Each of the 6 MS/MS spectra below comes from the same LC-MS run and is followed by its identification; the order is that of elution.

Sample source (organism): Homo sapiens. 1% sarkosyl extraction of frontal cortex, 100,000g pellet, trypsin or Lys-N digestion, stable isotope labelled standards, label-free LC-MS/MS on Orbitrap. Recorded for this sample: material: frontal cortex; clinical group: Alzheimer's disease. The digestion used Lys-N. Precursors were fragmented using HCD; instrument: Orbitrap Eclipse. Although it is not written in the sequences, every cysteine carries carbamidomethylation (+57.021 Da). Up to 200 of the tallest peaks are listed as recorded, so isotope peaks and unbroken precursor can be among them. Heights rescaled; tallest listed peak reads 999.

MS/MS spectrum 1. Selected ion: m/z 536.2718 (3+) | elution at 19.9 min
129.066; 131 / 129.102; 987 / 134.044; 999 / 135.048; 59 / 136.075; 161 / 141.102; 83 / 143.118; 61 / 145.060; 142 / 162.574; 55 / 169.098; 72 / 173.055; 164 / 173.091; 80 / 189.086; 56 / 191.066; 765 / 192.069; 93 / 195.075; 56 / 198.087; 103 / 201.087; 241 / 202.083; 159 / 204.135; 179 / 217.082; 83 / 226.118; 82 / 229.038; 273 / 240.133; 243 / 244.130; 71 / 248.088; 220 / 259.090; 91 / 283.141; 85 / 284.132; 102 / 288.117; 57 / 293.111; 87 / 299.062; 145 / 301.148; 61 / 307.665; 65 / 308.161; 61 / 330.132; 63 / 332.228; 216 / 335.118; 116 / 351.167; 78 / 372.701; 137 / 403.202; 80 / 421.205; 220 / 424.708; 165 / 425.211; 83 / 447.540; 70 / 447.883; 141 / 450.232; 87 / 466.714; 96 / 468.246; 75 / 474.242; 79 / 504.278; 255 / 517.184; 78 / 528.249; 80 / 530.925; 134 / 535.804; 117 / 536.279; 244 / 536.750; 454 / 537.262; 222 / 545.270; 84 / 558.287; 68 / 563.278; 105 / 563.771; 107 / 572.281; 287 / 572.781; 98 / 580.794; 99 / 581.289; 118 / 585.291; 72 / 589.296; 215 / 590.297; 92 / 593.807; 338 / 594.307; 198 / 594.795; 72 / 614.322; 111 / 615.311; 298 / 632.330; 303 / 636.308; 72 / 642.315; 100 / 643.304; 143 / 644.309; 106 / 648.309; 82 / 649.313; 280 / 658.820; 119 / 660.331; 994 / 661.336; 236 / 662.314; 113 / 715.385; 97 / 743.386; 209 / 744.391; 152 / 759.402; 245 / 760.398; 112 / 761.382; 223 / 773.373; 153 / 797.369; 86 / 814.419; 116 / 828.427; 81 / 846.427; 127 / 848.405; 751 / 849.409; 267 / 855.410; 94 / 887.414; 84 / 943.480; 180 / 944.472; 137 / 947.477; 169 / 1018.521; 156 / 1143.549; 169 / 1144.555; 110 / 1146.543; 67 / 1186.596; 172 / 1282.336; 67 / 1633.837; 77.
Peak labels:
| m/z | ion |
|---|---|
| 204.135 | y2 |
| 332.228 | y3 |
| 504.278 | y5 |
| 632.330 | y6 |
| 761.382 | y7 |
| 848.405 | y8 |
| 424.708 | y8++ |
| 947.477 | y9 |
| 474.242 | y9++ |
| 1018.521 | y10 |
| 545.270 | y11++ |
| 1186.596 | y12 |
| 593.807 | y12++ |
| 421.205 | b3 |
| 589.296 | b5 |
| 660.331 | b6 |
| 759.402 | b7 |
| 846.427 | b8 |
| 244.130 | y5-NH3++ |
| 614.322 | y6-H2O |
| 615.311 | y6-NH3 |
| 307.665 | y6-H2O++ |
| 308.161 | y6-NH3++ |
| 585.291 | y12-NH3++ |
| 649.313 | y13-H2O++ |
| 403.202 | b3-H2O |
| 572.281 | b5-NH3 |
| 642.315 | b6-H2O |
| 643.304 | b6-NH3 |
| 828.427 | b8-H2O |
| 1143.549 | b11-NH3 |
| 141.102 | internal PA-CO |
| 145.060 | internal GD-CO |
| 169.098 | internal PA |
| 173.055 | internal GD |
| 189.086 | internal SE-CO |
| 217.082 | internal SE |
| 240.133 | internal PAA |
| 293.111 | internal YE |
| 301.148 | internal GDK |
| 136.075 | imm Y |
| 425.211 | y8++ 13C |
| 590.297 | b5 13C |
| 594.307 | y12++ 13C |
| 644.309 | b6-NH3 13C |
| 661.336 | b6 13C |
| 849.409 | y8 13C |
| 1144.555 | b11-NH3 13C |
Peptide: KYEPAAVSEQGDKKG 0.99
Mods: none | Backbone bonds with an ion: 10 of 14 | Protein match: Sodium/potassium-transporting ATPase subunit alpha-1 (ATP1A1, P05023) | Residues: 9-23

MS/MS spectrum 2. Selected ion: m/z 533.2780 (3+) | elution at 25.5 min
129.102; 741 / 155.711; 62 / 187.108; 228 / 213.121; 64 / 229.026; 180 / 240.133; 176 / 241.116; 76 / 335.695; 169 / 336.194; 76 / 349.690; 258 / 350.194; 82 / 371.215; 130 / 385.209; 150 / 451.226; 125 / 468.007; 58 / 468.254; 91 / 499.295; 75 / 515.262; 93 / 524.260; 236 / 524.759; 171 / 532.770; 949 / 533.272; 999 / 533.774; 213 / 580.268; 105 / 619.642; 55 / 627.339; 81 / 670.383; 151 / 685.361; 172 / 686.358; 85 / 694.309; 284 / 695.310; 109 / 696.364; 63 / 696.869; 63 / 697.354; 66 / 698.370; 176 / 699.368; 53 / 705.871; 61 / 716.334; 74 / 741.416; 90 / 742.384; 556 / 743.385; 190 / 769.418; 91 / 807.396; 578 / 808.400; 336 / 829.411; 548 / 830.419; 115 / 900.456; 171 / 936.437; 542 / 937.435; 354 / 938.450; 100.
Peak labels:
| m/z | ion |
|---|---|
| 499.295 | y4 |
| 685.361 | y6 |
| 742.384 | y7 |
| 829.411 | y8 |
| 900.456 | y9 |
| 627.339 | b6 |
| 698.370 | b7 |
| 349.690 | b7++ |
| 769.418 | b8 |
| 385.209 | b8++ |
| 670.383 | a7 |
| 741.416 | a8 |
| 350.194 | b7++ 13C |
| 699.368 | b7 13C |
| 743.385 | y7 13C |
| 830.419 | y8 13C |
Peptide: KRMGPGAASGGERPNL 0.90
Mods: none | Backbone bonds with an ion: 6 of 15 | Protein match: Ras-related protein Rab-1B (RAB1B, Q9H0U4) | Residues: 171-186

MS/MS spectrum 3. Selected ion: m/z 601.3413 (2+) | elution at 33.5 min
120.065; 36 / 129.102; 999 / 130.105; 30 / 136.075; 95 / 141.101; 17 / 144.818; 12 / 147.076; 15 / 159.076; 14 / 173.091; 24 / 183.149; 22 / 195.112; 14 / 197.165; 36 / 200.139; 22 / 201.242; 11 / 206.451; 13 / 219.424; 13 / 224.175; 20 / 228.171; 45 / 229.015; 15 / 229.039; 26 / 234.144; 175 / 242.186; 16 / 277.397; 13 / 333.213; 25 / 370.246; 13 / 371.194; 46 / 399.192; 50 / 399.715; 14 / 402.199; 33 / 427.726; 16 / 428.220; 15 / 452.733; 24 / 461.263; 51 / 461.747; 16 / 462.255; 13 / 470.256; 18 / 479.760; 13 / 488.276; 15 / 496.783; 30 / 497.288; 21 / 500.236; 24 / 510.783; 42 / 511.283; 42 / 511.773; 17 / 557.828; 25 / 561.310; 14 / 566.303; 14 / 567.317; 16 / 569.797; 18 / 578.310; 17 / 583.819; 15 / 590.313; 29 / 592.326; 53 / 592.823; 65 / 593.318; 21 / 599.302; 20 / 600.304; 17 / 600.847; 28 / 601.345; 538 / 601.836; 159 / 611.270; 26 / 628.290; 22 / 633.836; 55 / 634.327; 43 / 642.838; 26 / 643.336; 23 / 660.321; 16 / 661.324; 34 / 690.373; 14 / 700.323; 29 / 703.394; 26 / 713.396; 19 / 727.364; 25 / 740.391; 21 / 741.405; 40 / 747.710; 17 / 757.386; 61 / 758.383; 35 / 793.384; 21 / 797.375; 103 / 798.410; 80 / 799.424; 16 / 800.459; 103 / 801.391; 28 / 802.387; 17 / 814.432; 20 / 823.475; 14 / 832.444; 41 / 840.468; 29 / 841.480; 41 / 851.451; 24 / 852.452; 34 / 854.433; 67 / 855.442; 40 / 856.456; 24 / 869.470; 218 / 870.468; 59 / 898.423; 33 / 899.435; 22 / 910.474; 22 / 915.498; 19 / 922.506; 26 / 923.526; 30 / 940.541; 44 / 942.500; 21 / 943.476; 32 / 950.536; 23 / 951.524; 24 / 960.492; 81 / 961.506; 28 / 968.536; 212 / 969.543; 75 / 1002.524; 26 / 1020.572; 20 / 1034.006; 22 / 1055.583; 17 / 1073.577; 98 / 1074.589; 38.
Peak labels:
| m/z | ion |
|---|---|
| 234.144 | y2 |
| 333.213 | y3 |
| 461.263 | y5 |
| 590.313 | y6 |
| 703.394 | y7 |
| 832.444 | y8 |
| 960.492 | y9 |
| 1073.577 | y10 |
| 242.186 | b2 |
| 370.246 | b3 |
| 741.405 | b6 |
| 399.715 | b7++ |
| 869.470 | b8 |
| 968.536 | b9 |
| 814.432 | y8-H2O |
| 942.500 | y9-H2O |
| 943.476 | y9-NH3 |
| 1055.583 | y10-H2O |
| 224.175 | b2-H2O |
| 851.451 | b8-H2O |
| 852.452 | b8-NH3 |
| 950.536 | b9-H2O |
| 951.524 | b9-NH3 |
| 841.480 | a8 |
| 940.541 | a9 |
| 592.326 | p-H2O++ |
| 592.823 | p-NH3++ |
| 601.345 | p++ |
| 371.194 | internal LQE |
| 500.236 | internal QELE |
| 870.468 | b8 13C |
| 969.543 | b9 13C |
| 1074.589 | y10 13C |
Peptide: KLQELEGAVKS 0.99
Mods: none | Backbone bonds with an ion: 9 of 10 | Protein match: Myosin-10 (MYH10, P35580) | Residues: 1800-1810

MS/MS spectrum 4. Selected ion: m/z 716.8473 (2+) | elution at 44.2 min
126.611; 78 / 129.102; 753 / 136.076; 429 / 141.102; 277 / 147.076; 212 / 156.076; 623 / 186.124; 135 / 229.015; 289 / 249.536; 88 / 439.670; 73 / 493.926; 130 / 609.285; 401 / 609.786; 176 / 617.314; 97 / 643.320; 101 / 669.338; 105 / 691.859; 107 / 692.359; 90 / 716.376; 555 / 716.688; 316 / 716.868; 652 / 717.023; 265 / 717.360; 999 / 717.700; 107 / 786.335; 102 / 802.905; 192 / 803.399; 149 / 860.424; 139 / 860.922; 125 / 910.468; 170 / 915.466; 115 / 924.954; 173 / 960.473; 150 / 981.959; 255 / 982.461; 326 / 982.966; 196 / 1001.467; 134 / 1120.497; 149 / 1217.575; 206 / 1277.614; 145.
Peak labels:
| m/z | ion |
|---|---|
| 156.076 | y1 |
| 960.473 | y8 |
| 1120.497 | y9 |
| 609.285 | y10++ |
| 643.320 | b6 |
| 1001.467 | b9 |
| 1277.614 | b11 |
| 136.076 | imm Y |
| 609.786 | y10++ 13C |
Peptide: KSPCGLTEQYLH 0.99
Mods: only the fixed ones | Backbone bonds with an ion: 6 of 11 | Protein match: Microtubule-associated protein 1A (MAP1A, P78559) | Residues: 1171-1182

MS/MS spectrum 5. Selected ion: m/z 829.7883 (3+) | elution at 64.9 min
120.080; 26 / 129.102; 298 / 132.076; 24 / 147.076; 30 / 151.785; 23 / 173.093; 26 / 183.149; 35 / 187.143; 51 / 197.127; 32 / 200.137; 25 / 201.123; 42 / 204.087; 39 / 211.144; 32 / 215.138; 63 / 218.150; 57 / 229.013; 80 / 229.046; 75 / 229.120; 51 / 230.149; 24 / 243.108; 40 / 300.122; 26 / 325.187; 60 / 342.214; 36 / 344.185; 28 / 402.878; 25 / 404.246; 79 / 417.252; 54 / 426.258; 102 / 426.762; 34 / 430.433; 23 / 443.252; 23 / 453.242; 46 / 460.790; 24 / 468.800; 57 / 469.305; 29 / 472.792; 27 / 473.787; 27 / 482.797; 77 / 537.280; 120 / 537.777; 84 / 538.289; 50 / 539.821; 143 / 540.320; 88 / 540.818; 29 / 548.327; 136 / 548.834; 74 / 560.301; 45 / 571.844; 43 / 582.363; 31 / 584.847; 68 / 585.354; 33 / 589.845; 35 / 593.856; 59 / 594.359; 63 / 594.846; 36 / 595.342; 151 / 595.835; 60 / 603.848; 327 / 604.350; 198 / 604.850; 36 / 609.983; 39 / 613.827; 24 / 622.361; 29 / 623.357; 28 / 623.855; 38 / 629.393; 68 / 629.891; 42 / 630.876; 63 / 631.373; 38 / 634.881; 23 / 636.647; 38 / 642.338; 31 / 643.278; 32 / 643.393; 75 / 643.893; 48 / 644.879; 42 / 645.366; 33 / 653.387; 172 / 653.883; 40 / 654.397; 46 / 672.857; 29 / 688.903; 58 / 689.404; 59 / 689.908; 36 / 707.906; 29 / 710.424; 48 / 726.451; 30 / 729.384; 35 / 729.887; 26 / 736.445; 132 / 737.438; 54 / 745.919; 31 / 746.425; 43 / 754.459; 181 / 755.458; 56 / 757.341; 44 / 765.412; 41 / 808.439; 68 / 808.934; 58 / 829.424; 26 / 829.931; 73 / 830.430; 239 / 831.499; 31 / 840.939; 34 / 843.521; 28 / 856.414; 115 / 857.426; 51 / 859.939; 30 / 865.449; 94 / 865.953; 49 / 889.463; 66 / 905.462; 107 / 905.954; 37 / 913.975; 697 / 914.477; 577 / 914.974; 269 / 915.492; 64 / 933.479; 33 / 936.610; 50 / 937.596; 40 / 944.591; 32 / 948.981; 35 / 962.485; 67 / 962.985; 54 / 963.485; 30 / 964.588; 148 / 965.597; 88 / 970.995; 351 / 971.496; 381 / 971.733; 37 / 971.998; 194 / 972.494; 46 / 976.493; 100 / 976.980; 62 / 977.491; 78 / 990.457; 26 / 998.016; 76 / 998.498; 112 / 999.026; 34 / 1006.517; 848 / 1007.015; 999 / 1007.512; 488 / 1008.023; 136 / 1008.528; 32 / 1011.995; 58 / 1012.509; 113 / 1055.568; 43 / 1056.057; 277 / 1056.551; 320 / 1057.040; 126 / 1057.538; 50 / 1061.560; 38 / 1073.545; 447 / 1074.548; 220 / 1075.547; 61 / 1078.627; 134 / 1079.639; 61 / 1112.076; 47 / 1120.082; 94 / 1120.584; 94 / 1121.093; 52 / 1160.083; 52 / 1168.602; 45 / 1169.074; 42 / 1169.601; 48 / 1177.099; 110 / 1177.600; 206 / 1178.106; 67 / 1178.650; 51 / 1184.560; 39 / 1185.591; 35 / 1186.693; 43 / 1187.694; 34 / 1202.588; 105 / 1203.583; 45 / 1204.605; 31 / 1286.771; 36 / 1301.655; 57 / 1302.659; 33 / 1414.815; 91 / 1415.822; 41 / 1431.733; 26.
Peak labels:
| m/z | ion |
|---|---|
| 218.150 | y2 |
| 560.301 | y5 |
| 889.463 | y8 |
| 976.493 | y9 |
| 1073.545 | y10 |
| 537.280 | y10++ |
| 1202.588 | y11 |
| 1301.655 | y12 |
| 230.149 | b2 |
| 629.393 | b6 |
| 843.521 | b8 |
| 472.792 | b9++ |
| 1186.693 | b11 |
| 593.856 | b11++ |
| 643.393 | b12++ |
| 1414.815 | b13 |
| 707.906 | b13++ |
| 200.137 | y2-H2O |
| 201.123 | y2-NH3 |
| 584.847 | b11-H2O++ |
| 634.881 | b12-NH3++ |
| 537.777 | y10++ 13C |
| 585.354 | b11-H2O++ 13C |
| 594.359 | b11++ 13C |
| 643.893 | b12++ 13C |
| 977.491 | y9 13C |
| 1074.548 | y10 13C |
| 1075.547 | y10 13C2 |
| 1187.694 | b11 13C |
| 1203.583 | y11 13C |
| 1302.659 | y12 13C |
| 1415.822 | b13 13C |
Peptide: KTLTGKTITLEVEPSDTIENVKA 0.90
Mods: none | Backbone bonds with an ion: 11 of 22

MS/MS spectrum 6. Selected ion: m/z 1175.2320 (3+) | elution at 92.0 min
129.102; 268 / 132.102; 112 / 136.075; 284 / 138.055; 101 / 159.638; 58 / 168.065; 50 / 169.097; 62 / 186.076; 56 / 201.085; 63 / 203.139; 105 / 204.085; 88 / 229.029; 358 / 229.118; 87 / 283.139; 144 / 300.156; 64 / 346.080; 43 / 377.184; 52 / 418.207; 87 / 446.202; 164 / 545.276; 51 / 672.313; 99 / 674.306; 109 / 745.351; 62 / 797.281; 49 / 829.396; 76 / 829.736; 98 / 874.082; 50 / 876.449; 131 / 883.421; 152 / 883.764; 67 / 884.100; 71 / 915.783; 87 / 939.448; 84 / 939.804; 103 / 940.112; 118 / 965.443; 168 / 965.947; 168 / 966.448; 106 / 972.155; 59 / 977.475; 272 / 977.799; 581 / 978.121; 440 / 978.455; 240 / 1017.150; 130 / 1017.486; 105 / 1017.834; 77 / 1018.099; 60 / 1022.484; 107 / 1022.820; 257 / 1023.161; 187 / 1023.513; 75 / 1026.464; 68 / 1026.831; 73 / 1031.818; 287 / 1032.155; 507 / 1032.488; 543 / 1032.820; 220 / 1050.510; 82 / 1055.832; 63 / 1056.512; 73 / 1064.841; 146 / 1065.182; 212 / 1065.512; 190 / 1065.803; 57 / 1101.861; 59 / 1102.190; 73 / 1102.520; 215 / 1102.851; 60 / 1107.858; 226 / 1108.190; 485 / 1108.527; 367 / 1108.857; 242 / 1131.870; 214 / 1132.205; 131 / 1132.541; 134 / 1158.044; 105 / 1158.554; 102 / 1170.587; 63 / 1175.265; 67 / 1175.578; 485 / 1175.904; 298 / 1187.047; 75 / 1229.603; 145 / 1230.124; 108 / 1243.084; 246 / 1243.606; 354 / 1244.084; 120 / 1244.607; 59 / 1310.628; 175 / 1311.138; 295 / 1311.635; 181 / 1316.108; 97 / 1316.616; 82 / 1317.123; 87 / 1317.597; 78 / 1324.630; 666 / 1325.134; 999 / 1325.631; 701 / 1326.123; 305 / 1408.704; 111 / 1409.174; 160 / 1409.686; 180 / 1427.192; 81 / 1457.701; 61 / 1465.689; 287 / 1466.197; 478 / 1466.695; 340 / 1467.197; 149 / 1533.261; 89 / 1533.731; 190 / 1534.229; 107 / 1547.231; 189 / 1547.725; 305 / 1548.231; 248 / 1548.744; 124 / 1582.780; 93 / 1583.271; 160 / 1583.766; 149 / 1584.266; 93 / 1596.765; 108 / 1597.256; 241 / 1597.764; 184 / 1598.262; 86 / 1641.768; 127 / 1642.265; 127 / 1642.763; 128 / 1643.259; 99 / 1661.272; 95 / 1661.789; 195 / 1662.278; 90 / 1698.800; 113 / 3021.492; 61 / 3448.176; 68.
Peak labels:
| m/z | ion |
|---|---|
| 132.102 | y1 |
| 203.139 | y2 |
| 876.449 | y8 |
| 1641.768 | y29++ |
| 1132.541 | y30+++ |
| 672.313 | b6 |
| 965.443 | b16++ |
| 1158.044 | b20++ |
| 1243.084 | b22++ |
| 1324.630 | b23++ |
| 1465.689 | b26++ |
| 1547.231 | b27++ |
| 1596.765 | b28++ |
| 1661.272 | b29++ |
| 1022.484 | y9-NH3 |
| 1316.108 | b23-NH3++ |
| 283.139 | internal PAN |
| 300.156 | internal LGE |
| 377.184 | internal NYV |
| 446.202 | internal YPAN |
| 136.075 | imm Y |
| 965.947 | b16++ 13C |
| 966.448 | b16++ 13C2 |
| 1158.554 | b20++ 13C |
| 1316.616 | b23-NH3++ 13C |
| 1317.123 | b23-NH3++ 13C2 |
| 1325.134 | b23++ 13C |
| 1325.631 | b23++ 13C2 |
| 1326.123 | b23++ 13C3 |
| 1466.197 | b26++ 13C |
| 1466.695 | b26++ 13C2 |
| 1467.197 | b26++ 13C3 |
| 1547.725 | b27++ 13C |
| 1548.231 | b27++ 13C2 |
| 1548.744 | b27++ 13C3 |
| 1597.256 | b28++ 13C |
| 1597.764 | b28++ 13C2 |
| 1598.262 | b28++ 13C3 |
| 1642.265 | y29++ 13C |
| 1642.763 | y29++ 13C2 |
| 1643.259 | y29++ 13C3 |
Peptide: KLGEEDEQGWCRGRLDSGQLGLYPANYVEAI 0.90
Mods: only the fixed ones | Backbone bonds with an ion: 12 of 30 | Protein match: Protein kinase C and casein kinase substrate in neurons protein 1 (PACSIN1, Q9BY11) | Residues: 414-444